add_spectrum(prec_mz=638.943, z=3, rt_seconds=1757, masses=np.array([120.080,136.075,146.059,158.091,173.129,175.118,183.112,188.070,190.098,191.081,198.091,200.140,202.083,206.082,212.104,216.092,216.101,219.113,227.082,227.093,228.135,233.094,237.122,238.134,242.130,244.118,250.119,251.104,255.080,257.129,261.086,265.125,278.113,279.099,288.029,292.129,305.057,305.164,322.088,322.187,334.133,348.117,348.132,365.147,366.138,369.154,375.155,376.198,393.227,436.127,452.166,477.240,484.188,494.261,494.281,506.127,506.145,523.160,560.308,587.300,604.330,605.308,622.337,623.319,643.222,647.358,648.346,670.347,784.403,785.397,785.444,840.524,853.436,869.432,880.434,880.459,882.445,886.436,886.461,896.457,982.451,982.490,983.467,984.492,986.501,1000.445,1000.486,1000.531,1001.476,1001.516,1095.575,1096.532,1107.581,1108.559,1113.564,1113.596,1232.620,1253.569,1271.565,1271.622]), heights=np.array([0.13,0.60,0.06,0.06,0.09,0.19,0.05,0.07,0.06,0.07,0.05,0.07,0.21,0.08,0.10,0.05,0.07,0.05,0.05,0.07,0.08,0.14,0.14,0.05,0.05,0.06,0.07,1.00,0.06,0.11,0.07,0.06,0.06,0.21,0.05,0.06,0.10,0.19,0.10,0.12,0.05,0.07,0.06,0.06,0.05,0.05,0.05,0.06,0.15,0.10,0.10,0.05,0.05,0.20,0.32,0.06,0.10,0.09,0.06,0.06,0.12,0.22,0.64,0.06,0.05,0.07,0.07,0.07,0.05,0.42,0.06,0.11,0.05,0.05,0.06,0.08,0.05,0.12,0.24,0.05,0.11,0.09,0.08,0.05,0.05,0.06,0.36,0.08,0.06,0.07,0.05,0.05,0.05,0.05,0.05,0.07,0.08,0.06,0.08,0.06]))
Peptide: NYSNYC(+57.02)INTYQTAFR, probability 0.90
Modified residues: carbamidomethylation on C6 | Formula: C84H119N23O27S | Theoretical neutral mass: 1913.8366 Da | Share of listed intensity explained: 55% | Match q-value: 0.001 | From protein: Crystaline entomocidal protoxin (cry2Ac, Q2HYY4) | Organism: Bacillus thuringiensis
Explained peaks:
imm(F): 120.080
imm(Y): 136.075
y1-NH3: 158.091
y1: 175.118
int IN-CO: 200.140
int SN: 202.083
int AF: 219.113
int IN: 228.135
int YS-H2O: 233.094
a2: 250.119
int YS: 251.104
b2-NH3: 261.086
b2: 278.113
int YQ: 292.129
y2-NH3: 305.164
y2: 322.187
b3-NH3: 348.117
b3: 365.147
y3-NH3: 376.198
y3: 393.227
y4-NH3: 477.240
y4: 494.281
y5-H2O: 604.330
y5-NH3: 605.308
y5: 622.337
y6: 785.397
y7-NH3: 869.432
y7: 886.436
y8-H2O: 982.490
y8-NH3: 983.467
y8: 1000.486
y9-H2O: 1095.575
y9-NH3: 1096.532
y9: 1113.564

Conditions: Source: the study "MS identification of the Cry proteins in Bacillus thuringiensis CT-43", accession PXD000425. Sample from Bacillus thuringiensis. The peptides result from digestion with trypsin.